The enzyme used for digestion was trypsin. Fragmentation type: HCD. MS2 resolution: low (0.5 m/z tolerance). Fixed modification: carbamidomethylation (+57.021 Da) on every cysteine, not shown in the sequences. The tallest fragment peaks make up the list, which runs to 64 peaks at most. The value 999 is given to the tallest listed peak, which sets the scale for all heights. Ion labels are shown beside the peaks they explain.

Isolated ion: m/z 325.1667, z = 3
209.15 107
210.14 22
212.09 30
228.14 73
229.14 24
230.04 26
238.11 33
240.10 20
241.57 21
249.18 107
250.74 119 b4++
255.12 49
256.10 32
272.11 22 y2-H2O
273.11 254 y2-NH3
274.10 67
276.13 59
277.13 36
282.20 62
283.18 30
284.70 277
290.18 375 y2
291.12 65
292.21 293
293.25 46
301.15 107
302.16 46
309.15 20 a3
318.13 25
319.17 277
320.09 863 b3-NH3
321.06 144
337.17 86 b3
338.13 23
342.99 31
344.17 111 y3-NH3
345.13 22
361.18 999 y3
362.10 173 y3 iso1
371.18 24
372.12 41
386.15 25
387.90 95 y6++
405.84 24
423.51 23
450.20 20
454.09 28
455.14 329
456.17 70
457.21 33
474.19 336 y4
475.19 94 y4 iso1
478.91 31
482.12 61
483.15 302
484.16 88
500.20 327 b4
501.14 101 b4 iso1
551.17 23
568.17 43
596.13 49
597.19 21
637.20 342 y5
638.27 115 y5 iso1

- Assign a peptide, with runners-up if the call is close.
  QAHYIADR, probability 0.99

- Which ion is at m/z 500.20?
  The peak at m/z 500.20 is the ion b4, which here means the first 4 residues (QAHY), charge 1+.